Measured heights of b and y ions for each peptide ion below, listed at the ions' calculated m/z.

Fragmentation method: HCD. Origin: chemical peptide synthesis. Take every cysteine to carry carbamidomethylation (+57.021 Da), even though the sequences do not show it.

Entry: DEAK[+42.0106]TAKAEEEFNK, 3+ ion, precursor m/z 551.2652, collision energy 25
147.113 = 1 (y1)
245.077 = 24 (b2)
261.156 = 2 (y2)
316.114 = 3 (b3)
393.703 = 2 (b7 2+)
408.224 = 2 (y3)
486.219 = 3 (b4)
493.743 = 1 (b9 2+)
497.746 = 5 (y8 2+)
533.264 = 8 (y9 2+)
537.267 = 2 (y4)
583.788 = 31 (y10 2+)
658.304 = 1 (b6)
666.309 = 5 (y5)
668.841 = 31 (y11 2+)
704.359 = 100 (y12 2+)
768.881 = 2 (y13 2+)
795.352 = 3 (y6)
857.436 = 1 (b8)
866.389 = 5 (y7)

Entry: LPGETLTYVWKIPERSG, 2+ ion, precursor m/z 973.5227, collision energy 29
211.144 = 9 (b2)
319.172 = 6 (y3)
397.208 = 14 (b4)
498.256 = 15 (b5)
545.268 = 100 (y5)
611.340 = 9 (b6)
658.352 = 31 (y6)
668.356 = 6 (y11 2+)
712.388 = 5 (b7)
775.422 = 13 (y13 2+)
786.447 = 24 (y7)
868.454 = 10 (y15 2+)
875.451 = 10 (b8)
916.981 = 91 (y16 2+)
972.526 = 49 (y8)
974.519 = 15 (b9)
1071.595 = 30 (y9)
1160.599 = 5 (b10)
1234.658 = 29 (y10)
1288.694 = 11 (b11)
1335.706 = 34 (y11)
1401.778 = 29 (b12)
1448.790 = 12 (y12)
1549.837 = 15 (y13)
1735.901 = 9 (y15)

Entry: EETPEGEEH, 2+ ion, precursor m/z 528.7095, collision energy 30
156.077 = 11 (y1)
259.092 = 24 (b2)
285.119 = 8 (y2)
349.143 = 100 (y6 2+)
360.140 = 5 (b3)
399.667 = 24 (y7 2+)
414.162 = 2 (y3)
471.183 = 26 (y4)
600.226 = 14 (y5)
643.257 = 2 (b6)
697.279 = 78 (y6)
798.326 = 20 (y7)

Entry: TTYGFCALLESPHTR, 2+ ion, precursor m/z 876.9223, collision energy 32
175.119 = 9 (y1)
203.103 = 26 (b2)
276.167 = 10 (y2)
413.226 = 4 (y3)
423.187 = 18 (b4)
510.278 = 62 (y4)
570.256 = 6 (b5)
597.310 = 93 (y5)
694.343 = 5 (y12 2+)
726.353 = 80 (y6)
775.875 = 9 (y13 2+)
801.324 = 5 (b7)
839.437 = 100 (y7)
952.521 = 71 (y8)
1023.558 = 80 (y9)
1183.589 = 90 (y10)
1330.657 = 23 (y11)
1387.679 = 46 (y12)
1550.742 = 14 (y13)

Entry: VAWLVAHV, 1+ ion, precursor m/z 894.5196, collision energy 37
171.113 = 16 (b2)
255.145 = 87 (y2)
326.182 = 33 (y3)
357.192 = 100 (b3)
425.251 = 12 (y4)
470.276 = 42 (b4)
538.335 = 6 (y5)
569.345 = 5 (b5)

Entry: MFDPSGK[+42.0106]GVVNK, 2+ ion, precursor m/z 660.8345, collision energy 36
147.113 = 20 (y1)
261.156 = 40 (y2)
279.116 = 24 (b2)
360.224 = 27 (y3)
394.143 = 26 (b3)
459.293 = 7 (y4)
464.267 = 38 (y9 2+)
516.314 = 37 (y5)
686.420 = 10 (y6)
743.441 = 33 (y7)
805.355 = 1 (b7)
830.473 = 41 (y8)
927.526 = 100 (y9)
1042.553 = 22 (y10)
1189.621 = 4 (y11)

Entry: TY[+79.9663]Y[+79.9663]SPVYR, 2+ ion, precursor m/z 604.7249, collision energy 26
175.119 = 30 (y1)
338.182 = 38 (y2)
345.085 = 65 (b2)
534.303 = 53 (y4)
554.201 = 17 (y7 2+)
588.114 = 34 (b3)
621.336 = 38 (y5)
675.146 = 16 (b4)
864.365 = 100 (y6)
871.267 = 5 (b6)
1107.395 = 20 (y7)

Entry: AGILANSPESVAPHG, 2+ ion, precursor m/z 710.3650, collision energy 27
213.098 = 22 (y2)
242.150 = 88 (b3)
310.151 = 63 (y3)
355.234 = 36 (b4)
381.188 = 46 (y4)
397.196 = 7 (y8 2+)
426.271 = 27 (b5)
440.712 = 3 (y9 2+)
480.257 = 5 (y5)
497.733 = 3 (y10 2+)
533.252 = 2 (y11 2+)
540.314 = 7 (b6)
567.289 = 13 (y6)
589.794 = 16 (y12 2+)
627.346 = 14 (b7)
646.336 = 2 (y13 2+)
696.331 = 5 (y7)
793.384 = 100 (y8)
853.441 = 1 (b9)
880.416 = 47 (y9)
994.459 = 75 (y10)
1039.542 = 3 (b11)
1065.496 = 75 (y11)
1110.579 = 2 (b12)
1178.580 = 18 (y12)

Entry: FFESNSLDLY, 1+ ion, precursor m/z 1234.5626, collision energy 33
182.081 = 3 (y1)
295.144 = 100 (b2)
424.187 = 50 (b3)
511.219 = 23 (b4)
625.262 = 13 (b5)
712.294 = 20 (b6)
825.378 = 4 (b7)
940.405 = 8 (b8)

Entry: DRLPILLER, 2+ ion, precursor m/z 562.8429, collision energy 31
175.119 = 20 (y1)
272.135 = 9 (b2)
304.162 = 2 (y2)
370.737 = 5 (y6 2+)
385.219 = 3 (b3)
417.246 = 2 (y3)
427.279 = 1 (y7 2+)
505.329 = 100 (y8 2+)
530.330 = 3 (y4)
595.356 = 4 (b5)
643.414 = 1 (y5)
708.440 = 7 (b6)
740.466 = 20 (y6)
821.524 = 5 (b7)
853.551 = 11 (y7)
950.567 = 11 (b8)

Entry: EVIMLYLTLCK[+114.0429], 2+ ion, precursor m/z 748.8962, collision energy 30
229.118 = 64 (b2)
261.156 = 54 (y1)
342.202 = 48 (b3)
421.186 = 100 (y2)
456.236 = 10 (y6 2+)
473.243 = 24 (b4)
534.270 = 34 (y3)
586.327 = 20 (b5)
635.318 = 36 (y4)
748.402 = 79 (y5)
911.466 = 51 (y6)
1024.550 = 39 (y7)
1155.590 = 37 (y8)
1268.674 = 14 (y9)

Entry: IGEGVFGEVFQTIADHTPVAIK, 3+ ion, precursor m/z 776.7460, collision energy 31
147.113 = 51 (y1)
171.113 = 75 (b2)
260.197 = 32 (y2)
300.155 = 33 (b3)
331.234 = 41 (y3)
357.177 = 40 (b4)
383.235 = 12 (y7 2+)
456.245 = 19 (b5)
476.267 = 9 (y9 2+)
527.355 = 100 (y5)
532.809 = 6 (y10 2+)
583.332 = 13 (y11 2+)
603.314 = 9 (b6)
628.403 = 30 (y6)
647.362 = 13 (y12 2+)
660.335 = 4 (b7)
720.896 = 46 (y13 2+)
765.462 = 39 (y7)
770.430 = 29 (y14 2+)
789.378 = 4 (b8)
834.951 = 12 (y15 2+)
850.918 = 3 (b16 2+)
863.462 = 67 (y16 2+)
880.489 = 33 (y8)
888.446 = 9 (b9)
936.996 = 97 (y17 2+)
951.526 = 75 (y9)
986.531 = 10 (y18 2+)
1015.041 = 12 (y19 2+)
1035.515 = 4 (b10)
1064.610 = 38 (y10)
1079.563 = 4 (y20 2+)
1108.073 = 18 (y21 2+)
1165.658 = 62 (y11)
1293.716 = 26 (y12)
1440.785 = 36 (y13)
1539.853 = 5 (y14)
1725.917 = 5 (y16)

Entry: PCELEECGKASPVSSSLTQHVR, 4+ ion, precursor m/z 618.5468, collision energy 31
175.119 = 44 (y1)
258.091 = 31 (b2)
274.187 = 19 (y2)
320.680 = 19 (y5 2+)
377.222 = 6 (y6 2+)
387.133 = 19 (b3)
411.246 = 31 (y3)
420.738 = 12 (y7 2+)
464.254 = 19 (y8 2+)
500.217 = 12 (b4)
507.770 = 19 (y9 2+)
539.305 = 44 (y4)
571.962 = 6 (y16 3+)
587.747 = 12 (b10 2+)
605.831 = 25 (y11 2+)
629.260 = 19 (b5)
631.263 = 62 (b11 2+)
640.353 = 100 (y5)
649.347 = 19 (y12 2+)
684.865 = 12 (y13 2+)
729.324 = 25 (b13 2+)
733.333 = 12 (b20 3+)
753.437 = 31 (y6)
758.303 = 12 (b6)
792.042 = 12 (y21 3+)
816.356 = 6 (b15 2+)
840.469 = 25 (y7)
857.439 = 12 (y16 2+)
859.872 = 12 (b16 2+)
927.501 = 19 (y8)
1014.533 = 31 (y9)

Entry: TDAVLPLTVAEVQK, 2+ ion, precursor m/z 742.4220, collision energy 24
217.082 = 7 (b2)
275.171 = 1 (y2)
288.119 = 34 (b3)
374.240 = 2 (y3)
387.187 = 46 (b4)
492.790 = 10 (y9 2+)
500.271 = 27 (b5)
503.282 = 3 (y4)
549.332 = 10 (y10 2+)
574.320 = 4 (y5)
597.324 = 1 (b6)
673.388 = 3 (y6)
710.408 = 3 (b7)
774.436 = 4 (y7)
887.520 = 2 (y8)
984.572 = 100 (y9)
1097.656 = 21 (y10)
1196.725 = 3 (y11)
1267.762 = 1 (y12)